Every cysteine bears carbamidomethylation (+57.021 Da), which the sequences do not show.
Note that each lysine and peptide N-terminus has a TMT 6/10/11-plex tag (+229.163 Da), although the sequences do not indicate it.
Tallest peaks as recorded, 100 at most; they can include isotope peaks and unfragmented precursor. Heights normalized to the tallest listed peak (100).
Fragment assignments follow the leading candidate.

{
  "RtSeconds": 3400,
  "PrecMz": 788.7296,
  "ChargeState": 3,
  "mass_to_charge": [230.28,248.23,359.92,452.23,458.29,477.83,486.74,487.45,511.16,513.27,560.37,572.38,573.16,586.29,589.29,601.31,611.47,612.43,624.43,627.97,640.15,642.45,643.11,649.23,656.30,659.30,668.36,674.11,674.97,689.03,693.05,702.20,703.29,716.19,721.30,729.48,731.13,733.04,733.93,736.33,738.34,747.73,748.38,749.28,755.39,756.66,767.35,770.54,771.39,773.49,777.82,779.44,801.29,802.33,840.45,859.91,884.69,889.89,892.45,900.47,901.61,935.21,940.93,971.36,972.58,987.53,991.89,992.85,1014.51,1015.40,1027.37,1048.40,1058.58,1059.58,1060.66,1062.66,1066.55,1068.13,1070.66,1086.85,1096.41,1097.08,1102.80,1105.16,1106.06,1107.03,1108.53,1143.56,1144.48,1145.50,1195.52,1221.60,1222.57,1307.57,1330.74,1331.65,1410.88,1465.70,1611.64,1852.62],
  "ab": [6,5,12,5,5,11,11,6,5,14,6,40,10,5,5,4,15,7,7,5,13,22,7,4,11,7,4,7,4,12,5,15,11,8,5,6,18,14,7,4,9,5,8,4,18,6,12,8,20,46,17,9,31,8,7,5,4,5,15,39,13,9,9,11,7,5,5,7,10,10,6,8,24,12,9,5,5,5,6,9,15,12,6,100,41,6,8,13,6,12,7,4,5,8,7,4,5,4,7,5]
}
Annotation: 513.27 is y2, 642.45 is y3, 755.39 is y4, 486.74 is y6^2, 1058.58 is y7, 1221.60 is y8, 611.47 is y8^2, 733.04 is y10^2, 702.20 is b4, 801.29 is b5, 900.47 is b6, 1014.51 is b7, 1143.56 is b8, 572.38 is b8^2, 1105.16 is b15^2, 624.43 is y3-18, 738.34 is y4-17, 773.49 is y11-18^2, 802.33 is b5 isotope, 901.61 is b6 isotope, 1059.58 is y7 isotope, 1144.48 is b8 isotope
Peptide: DNENVVNEYSSELEKH, almost certain, 99%
Mods: only the fixed ones | Formula: C95[13C]8H160N24[15N]2O37 | Theoretical neutral mass: 2363.1647 Da | Mass error: +1.0 ppm | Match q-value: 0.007 | Protein: Fibrinogen beta chain (FGB, P02675) | Organism: Homo sapiens | Precursor neutral mass: 2363.167 Da | Cleavage: one end was not made by the enzyme | Stretches of unproven order: D1-N4, S11-E12

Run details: Taxonomy: Homo sapiens. Conditions of this sample: material: washed platelets; clinical group: healthy; extract: phosphotyrosine immunoaffinity enriched peptides. Digested with trypsin. The instrument was Orbitrap Fusion ETD, and the fragmentation method was CID. Low-resolution MS/MS; allow 0.5 m/z on fragment masses.